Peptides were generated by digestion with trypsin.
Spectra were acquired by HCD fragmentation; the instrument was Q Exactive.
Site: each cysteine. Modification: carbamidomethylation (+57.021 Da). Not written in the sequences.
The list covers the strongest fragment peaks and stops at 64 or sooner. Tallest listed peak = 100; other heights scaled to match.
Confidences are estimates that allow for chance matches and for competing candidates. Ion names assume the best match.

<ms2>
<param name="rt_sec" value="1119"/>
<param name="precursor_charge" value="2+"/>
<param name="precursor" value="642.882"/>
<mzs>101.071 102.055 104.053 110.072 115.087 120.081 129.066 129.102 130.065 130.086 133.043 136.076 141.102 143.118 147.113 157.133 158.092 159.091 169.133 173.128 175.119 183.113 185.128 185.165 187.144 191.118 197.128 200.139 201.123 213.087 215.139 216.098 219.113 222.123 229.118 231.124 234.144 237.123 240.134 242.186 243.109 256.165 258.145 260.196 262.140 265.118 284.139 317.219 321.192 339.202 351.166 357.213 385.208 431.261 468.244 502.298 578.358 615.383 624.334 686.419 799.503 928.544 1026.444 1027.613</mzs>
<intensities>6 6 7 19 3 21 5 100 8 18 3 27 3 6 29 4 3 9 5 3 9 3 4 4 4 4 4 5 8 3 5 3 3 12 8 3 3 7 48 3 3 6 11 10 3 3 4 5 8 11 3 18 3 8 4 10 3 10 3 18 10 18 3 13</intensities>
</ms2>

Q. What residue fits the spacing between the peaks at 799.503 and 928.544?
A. The step is 129.041; glutamate (E) has residue mass 129.043 and matches it.

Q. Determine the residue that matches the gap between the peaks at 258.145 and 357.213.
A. The distance between the peaks is 99.068, which fits the residue mass of valine (V), 99.068.

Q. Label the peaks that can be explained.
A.
m/z 102.055: a1
m/z 129.102: y1-H2O
m/z 130.086: y1-NH3
m/z 147.113: y1
m/z 157.133: internal-LA-CO
m/z 185.128: internal-LA
m/z 201.123: internal-VE-CO
m/z 229.118: internal-VE
m/z 240.134: b2-H2O
m/z 242.186: y2-H2O
m/z 243.109: internal-ANG
m/z 256.165: internal-ALA
m/z 258.145: b2
m/z 260.196: y2
m/z 317.219: y3
m/z 339.202: b3-H2O
m/z 357.213: b3
m/z 431.261: y4
m/z 468.244: b4-H2O
m/z 502.298: y5
m/z 578.358: y11++
m/z 615.383: y6
m/z 686.419: y7
m/z 799.503: y8
m/z 928.544: y9
m/z 1027.613: y10

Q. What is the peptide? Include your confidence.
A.
* EKVELALANGLK (firm)